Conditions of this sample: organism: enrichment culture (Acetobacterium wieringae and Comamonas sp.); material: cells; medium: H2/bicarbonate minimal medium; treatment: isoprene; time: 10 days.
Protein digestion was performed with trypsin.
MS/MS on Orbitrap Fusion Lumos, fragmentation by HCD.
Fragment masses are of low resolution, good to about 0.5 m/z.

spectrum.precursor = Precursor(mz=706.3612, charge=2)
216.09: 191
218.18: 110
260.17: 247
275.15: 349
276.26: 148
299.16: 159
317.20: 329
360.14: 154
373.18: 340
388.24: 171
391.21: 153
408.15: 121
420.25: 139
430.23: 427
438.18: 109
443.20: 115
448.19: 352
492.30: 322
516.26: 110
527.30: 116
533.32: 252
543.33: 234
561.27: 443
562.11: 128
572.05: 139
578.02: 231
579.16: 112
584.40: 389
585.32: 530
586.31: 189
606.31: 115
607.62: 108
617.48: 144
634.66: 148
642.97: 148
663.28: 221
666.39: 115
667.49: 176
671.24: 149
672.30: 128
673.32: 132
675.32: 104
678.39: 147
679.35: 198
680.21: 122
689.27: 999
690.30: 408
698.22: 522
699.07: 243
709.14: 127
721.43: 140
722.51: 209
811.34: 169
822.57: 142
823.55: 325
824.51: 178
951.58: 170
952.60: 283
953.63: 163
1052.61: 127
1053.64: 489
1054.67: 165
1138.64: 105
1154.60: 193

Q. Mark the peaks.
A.
* 218.18 = y2 +AK
* 275.15 = y3 +G
* 388.24 = y4 +I
* 584.40 = y6 +PV
* 721.43 = y7 +H
* 822.57 = y8 +T
* 951.58 = y9 +E
* 1052.61 = y10 +T
* 360.14 = b4
* 443.20 = b5-H2O
* 673.32 = b7-H2O
* 811.34 = b8-NH3
* 698.22 = precursor-NH3 2+

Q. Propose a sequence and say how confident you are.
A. GSNTTETHPVIGAK
Reliability: secure